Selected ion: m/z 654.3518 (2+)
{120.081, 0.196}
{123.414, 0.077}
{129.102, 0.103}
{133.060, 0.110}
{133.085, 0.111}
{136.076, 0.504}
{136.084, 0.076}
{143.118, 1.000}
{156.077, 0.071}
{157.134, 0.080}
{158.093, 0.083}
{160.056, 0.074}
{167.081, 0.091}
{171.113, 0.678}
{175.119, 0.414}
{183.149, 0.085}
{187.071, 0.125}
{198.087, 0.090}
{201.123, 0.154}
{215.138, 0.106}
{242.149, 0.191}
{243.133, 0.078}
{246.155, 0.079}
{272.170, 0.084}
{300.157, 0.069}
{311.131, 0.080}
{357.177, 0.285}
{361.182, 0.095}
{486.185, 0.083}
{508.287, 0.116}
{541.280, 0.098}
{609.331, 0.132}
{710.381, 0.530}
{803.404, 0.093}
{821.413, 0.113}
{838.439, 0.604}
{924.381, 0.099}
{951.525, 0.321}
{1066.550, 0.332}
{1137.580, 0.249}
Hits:
1. GIADLQTTYVAR, probability 0.99
Mods: none | Matched intensity: 73% | Bond coverage: 9 of 11
Peak labels:
{120.081, 0.196} = unassigned
{123.414, 0.077} = unassigned
{129.102, 0.103} = unassigned
{133.060, 0.110} = unassigned
{133.085, 0.111} = unassigned
{136.076, 0.504} = imm(Y)
{136.084, 0.076} = unassigned
{143.118, 1.000} = a2
{156.077, 0.071} = unassigned
{157.134, 0.080} = unassigned
{158.093, 0.083} = y1-NH3
{160.056, 0.074} = unassigned
{167.081, 0.091} = unassigned
{171.113, 0.678} = b2
{175.119, 0.414} = y1
{183.149, 0.085} = unassigned
{187.071, 0.125} = internal-AD
{198.087, 0.090} = unassigned
{201.123, 0.154} = unassigned
{215.138, 0.106} = unassigned
{242.149, 0.191} = b3
{243.133, 0.078} = unassigned
{246.155, 0.079} = y2
{272.170, 0.084} = unassigned
{300.157, 0.069} = internal-IAD
{311.131, 0.080} = unassigned
{357.177, 0.285} = b4
{361.182, 0.095} = unassigned
{486.185, 0.083} = unassigned
{508.287, 0.116} = y4
{541.280, 0.098} = unassigned
{609.331, 0.132} = y5
{710.381, 0.530} = y6
{803.404, 0.093} = unassigned
{821.413, 0.113} = y7-NH3
{838.439, 0.604} = y7
{924.381, 0.099} = unassigned
{951.525, 0.321} = y8
{1066.550, 0.332} = y9
{1137.580, 0.249} = y10

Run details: Photoaffinity probe (7.5 µM) labelling with UV crosslinking, then click chemistry to biotin-TAMRA. Streptavidin enrichment with on-bead trypsin/Lys-C digestion, or in-gel digestion. Nano-LC on a 50 cm C18 column, DDA on Q Exactive Plus/HF. The protease here was trypsin.